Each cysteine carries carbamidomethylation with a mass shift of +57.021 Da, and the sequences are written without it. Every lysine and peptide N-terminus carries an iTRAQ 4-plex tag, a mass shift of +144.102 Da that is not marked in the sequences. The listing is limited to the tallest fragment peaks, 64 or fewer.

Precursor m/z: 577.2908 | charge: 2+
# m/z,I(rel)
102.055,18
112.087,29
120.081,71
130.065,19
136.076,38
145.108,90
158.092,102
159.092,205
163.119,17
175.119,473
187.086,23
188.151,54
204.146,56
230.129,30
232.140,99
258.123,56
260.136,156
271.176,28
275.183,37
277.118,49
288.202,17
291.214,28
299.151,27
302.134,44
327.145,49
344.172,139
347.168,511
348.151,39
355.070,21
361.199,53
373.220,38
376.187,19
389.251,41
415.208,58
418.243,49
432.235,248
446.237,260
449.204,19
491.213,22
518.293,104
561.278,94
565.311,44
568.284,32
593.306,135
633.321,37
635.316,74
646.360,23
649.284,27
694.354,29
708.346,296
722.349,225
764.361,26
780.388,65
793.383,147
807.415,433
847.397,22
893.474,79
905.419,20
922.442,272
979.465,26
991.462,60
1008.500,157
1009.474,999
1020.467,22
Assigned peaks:
175.119: y1 +R
361.199: y2 +W
432.235: y3 +A
561.278: y4 +E
708.346: y5 +F
807.415: y6 +V
922.442: y7 +D
232.140: b1 +S
347.168: b2 +D
446.237: b3 +V
593.306: b4 +F
722.349: b5 +E
793.383: b6 +A
979.465: b7 +W
158.092: y1-NH3
344.172: y2-NH3
415.208: y3-NH3
905.419: y7-NH3
204.146: a1
418.243: a3
565.311: a4
694.354: a5
568.284: p-H2O^2
230.129: internal AW-CO
258.123: internal AW
277.118: internal FE
376.187: internal VFE
491.213: internal DVFE
102.055: imm. E
112.087: imm. R-NH3
120.081: imm. F
159.092: imm. W
145.108: whole tag
Hits:
1. SDVFEAWR - 0.99
Elemental formula: C50[13C]3H76N13[15N]O15
Precursor error: -1.3 ppm
Matched intensity: 65%
Source protein: Alpha-N-acetylglucosaminidase (Naglu, O88325)
Organism: Mus musculus
Neutral mass: 1152.567 Da

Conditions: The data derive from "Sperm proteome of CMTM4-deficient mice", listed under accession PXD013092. The sample was obtained from Mus musculus. Sample details: material: sperm; itraq mix: Cmtm4 knockout and wild type. enzyme=trypsin. What were the spectra measured on? Q Exactive.